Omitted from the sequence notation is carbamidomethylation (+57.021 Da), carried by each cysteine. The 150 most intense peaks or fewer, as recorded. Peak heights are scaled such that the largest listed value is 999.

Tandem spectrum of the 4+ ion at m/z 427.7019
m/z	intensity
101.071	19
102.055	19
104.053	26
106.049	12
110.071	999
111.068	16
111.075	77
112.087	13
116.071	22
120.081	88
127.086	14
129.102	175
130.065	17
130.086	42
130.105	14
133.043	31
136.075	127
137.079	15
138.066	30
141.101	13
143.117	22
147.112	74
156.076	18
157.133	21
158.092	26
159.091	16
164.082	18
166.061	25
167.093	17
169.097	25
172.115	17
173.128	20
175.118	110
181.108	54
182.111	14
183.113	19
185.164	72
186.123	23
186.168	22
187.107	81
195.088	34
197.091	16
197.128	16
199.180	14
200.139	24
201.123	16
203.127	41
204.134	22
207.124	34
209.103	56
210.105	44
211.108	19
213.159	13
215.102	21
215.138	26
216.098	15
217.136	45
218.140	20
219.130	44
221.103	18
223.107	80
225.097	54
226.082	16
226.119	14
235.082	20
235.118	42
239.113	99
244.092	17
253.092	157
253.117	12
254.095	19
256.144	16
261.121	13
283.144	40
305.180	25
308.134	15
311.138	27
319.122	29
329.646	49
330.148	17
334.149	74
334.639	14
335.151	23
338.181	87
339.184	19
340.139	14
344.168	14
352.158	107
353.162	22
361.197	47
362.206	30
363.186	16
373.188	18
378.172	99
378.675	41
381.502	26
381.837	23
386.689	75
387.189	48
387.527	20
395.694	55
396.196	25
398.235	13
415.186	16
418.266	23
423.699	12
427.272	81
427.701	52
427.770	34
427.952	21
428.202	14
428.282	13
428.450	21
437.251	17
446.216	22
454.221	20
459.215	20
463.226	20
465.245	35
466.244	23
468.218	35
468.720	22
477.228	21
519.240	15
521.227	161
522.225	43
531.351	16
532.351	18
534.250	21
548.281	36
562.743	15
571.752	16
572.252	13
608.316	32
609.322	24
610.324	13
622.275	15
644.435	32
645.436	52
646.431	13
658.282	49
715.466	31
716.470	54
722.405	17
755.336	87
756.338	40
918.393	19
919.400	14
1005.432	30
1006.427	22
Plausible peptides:
  HDVITHSYPHCWR | 0.99
Backbone bonds with an ion: 11 of 12; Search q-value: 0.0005; Residues whose order the peaks leave open: H1-D2
Marked peaks: 175.118 [y1] | 361.197 [y2] | 521.227 [y3] | 261.121 [y3^2] | 658.282 [y4] | 329.646 [y4^2] | 755.336 [y5] | 378.172 [y5^2] | 918.393 [y6] | 1005.432 [y7] | 571.752 [y8^2] | 381.502 [y8^3] | 622.275 [y9^2] | 415.186 [y9^3] | 253.092 [b2] | 352.158 [b3] | 465.245 [b4] | 235.118 [b6^3] | 395.694 [b7^2] | 477.228 [b8^2] | 158.092 [y1-17] | 344.168 [y2-17] | 562.743 [y8-18^2] | 235.082 [b2-18] | 334.149 [b3-18] | 548.281 [b5-18] | 386.689 [b7-18^2] | 468.218 [b8-18^2] | 225.097 [a2] | 437.251 [a4] | 427.701 [p^4] | 185.164 [int(VI-28)] | 187.107 [int(DV-28)] | 197.128 [int(IT-18)] | 213.159 [int(VI)] | 215.102 [int(DV)] | 215.138 [int(IT)] | 221.103 [int(TH-18)] | 239.113 [int(TH)] | 110.071 [immonium H] | 112.087 [immonium R-17] | 133.043 [immonium C(cam)] | 136.075 [immonium Y] | 159.091 [immonium W] | 111.075 [immonium H M+1] | 137.079 [immonium Y M+1] | 186.168 [int(VI-28) M+1] | 254.095 [b2 M+1] | 330.148 [y4^2 M+1] | 335.151 [b3-18 M+1] | 353.162 [b3 M+1] | 378.675 [y5^2 M+1] | 381.837 [y8^3 M+1] | 387.189 [b7-18^2 M+1] | 396.196 [b7^2 M+1] | 427.952 [p^4 M+1] | 428.202 [p^4 M+2] | 428.450 [p^4 M+3] | 468.720 [b8-18^2 M+1] | 572.252 [y8^2 M+1] | 756.338 [y5 M+1] | 919.400 [y6 M+1] | 1006.427 [y7 M+1]

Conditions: The proteins were cleaved with trypsin. Instrument used: Q Exactive. Fragmentation used: HCD.